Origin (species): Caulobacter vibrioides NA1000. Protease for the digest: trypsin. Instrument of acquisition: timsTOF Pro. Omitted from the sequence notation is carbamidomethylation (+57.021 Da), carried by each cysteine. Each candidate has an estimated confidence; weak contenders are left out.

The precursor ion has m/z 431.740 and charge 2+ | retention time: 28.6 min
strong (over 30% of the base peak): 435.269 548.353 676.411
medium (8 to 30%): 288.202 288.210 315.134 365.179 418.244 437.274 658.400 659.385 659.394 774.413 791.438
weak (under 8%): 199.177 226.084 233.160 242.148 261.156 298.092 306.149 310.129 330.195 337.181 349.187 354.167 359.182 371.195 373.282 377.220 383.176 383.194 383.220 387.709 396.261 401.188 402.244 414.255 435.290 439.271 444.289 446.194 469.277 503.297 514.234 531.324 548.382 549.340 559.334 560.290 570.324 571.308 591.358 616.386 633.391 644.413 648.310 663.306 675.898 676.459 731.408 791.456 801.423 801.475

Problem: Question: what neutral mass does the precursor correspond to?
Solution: The m/z less the proton mass (1.00728), all multiplied by 2, is 861.465 Da.

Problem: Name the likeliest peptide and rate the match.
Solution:
* ADQIFLR: very high, 99%

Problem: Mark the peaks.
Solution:
internal QI: 242.15
y2: 288.20
y5-NH3^2: 330.20
y6-NH3^2: 387.71
y3-NH3: 418.24
y3: 435.27
y4-NH3: 531.32
y4: 548.35
y5-NH3: 659.39
y5: 676.41
y6-NH3: 774.41
y6: 791.44

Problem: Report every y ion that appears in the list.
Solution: y2, y3, y4, y5 and y6.

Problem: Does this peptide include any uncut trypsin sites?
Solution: None.

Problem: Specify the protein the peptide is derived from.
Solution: DUF1353 domain-containing protein (CCNA_00218, A0A0H3C324), residues 130 to 136.

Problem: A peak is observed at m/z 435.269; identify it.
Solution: The identity of the m/z 435.269 peak is y3: the last 3 residues (FLR), charge 1+.